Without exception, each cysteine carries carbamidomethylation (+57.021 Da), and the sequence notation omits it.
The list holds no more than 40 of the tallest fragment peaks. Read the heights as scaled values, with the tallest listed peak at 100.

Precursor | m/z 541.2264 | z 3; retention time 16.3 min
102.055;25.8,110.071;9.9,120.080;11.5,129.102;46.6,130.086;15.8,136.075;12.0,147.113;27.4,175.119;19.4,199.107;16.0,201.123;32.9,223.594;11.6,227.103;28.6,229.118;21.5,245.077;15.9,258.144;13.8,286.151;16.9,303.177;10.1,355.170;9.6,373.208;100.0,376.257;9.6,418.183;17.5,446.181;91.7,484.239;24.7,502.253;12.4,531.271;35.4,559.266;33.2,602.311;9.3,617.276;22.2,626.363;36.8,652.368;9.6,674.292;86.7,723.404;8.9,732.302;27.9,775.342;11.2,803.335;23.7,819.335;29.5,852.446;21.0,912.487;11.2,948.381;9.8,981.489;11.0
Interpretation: RECLDESDDEPEK (99%)
Modifications: only the fixed ones | Mass error: +0.0 ppm | Backbone bonds with an ion: 10 of 12 | Order taken from the database: R1-E2, P11-E12
Assigned peaks:
E immonium	102.055
y1-18	129.102
y1-17	130.086
y1	147.113
EP-28 internal	199.107
LD-28 internal	201.123
b3^2	223.594
EP internal	227.103
LD internal	229.118
DE internal	245.077
y2-18	258.144
b2	286.151
y3	373.208
a3	418.183
b3	446.181
y4-18	484.239
y4	502.253
a4	531.271
b4	559.266
y5	617.276
b5	674.292
y6	732.302
a6	775.342
b6	803.335
y7	819.335
y8	948.381

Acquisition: The sample: run type: standard. Precursors were fragmented using HCD. The sample consists of synthetic peptides.